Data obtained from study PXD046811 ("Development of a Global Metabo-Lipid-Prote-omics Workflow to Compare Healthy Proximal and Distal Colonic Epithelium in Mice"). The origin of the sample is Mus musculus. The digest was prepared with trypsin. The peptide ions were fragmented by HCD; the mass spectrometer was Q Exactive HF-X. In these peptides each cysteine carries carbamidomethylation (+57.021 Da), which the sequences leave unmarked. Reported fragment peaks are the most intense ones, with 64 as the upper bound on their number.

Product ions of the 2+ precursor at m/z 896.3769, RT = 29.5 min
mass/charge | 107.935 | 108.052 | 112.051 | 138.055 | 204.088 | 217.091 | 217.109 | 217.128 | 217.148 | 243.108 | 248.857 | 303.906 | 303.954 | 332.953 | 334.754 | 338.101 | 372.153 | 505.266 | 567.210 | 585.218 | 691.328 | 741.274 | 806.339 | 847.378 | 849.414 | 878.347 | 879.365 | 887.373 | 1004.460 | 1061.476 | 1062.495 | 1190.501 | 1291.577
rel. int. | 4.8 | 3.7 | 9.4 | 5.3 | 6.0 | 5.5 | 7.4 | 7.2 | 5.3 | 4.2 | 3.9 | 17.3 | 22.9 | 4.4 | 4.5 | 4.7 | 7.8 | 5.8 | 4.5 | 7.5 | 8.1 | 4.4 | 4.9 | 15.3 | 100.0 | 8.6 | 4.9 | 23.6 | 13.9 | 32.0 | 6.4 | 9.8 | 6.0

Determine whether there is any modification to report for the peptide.
No, nothing to report.

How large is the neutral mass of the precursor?
With 1.00728 as the proton mass, (m/z − 1.00728) × 2 = 1790.739 Da.

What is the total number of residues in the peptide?
The peptide is 17 residues long.

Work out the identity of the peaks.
[(505.266, "y5"), (691.328, "y7 +GE"), (806.339, "y8 +D"), (1004.460, "y10 +PT"), (1061.476, "y11 +G"), (1190.501, "y12 +E"), (1291.577, "y13 +T"), (243.108, "b2 +QN"), (372.153, "b3 +E"), (585.218, "b5-NH3"), (887.373, "parent-H2O 2+")]

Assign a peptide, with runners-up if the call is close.
QNEETEGPTDGEGTAEK 99%